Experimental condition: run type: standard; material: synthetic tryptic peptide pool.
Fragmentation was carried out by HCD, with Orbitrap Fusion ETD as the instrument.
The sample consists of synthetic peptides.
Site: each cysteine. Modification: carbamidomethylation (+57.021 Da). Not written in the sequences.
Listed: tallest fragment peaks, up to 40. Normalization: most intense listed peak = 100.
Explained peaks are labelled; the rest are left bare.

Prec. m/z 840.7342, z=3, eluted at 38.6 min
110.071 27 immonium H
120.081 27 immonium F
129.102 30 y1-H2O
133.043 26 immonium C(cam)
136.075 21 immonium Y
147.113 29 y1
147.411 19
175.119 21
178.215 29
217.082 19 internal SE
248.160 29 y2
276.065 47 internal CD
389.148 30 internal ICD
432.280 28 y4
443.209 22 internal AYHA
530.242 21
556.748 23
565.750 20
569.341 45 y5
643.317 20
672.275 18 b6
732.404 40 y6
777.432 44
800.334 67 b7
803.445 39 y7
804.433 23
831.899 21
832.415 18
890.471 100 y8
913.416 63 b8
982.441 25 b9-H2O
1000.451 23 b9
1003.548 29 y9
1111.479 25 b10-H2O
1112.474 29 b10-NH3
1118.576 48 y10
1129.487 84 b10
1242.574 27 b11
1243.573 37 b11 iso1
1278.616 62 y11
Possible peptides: {"ADFSHNQISEICDLSAYHALTK": 0.99}
Modified residues: only the fixed ones
Molecular formula: C109H166N30O37S
Calculated monoisotopic mass: 2519.1751 Da
Mass error: +2.3 ppm
Intensity explained: 81%
Cleavages seen: 15 of 21
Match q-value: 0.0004
Neutral mass: 2519.181 Da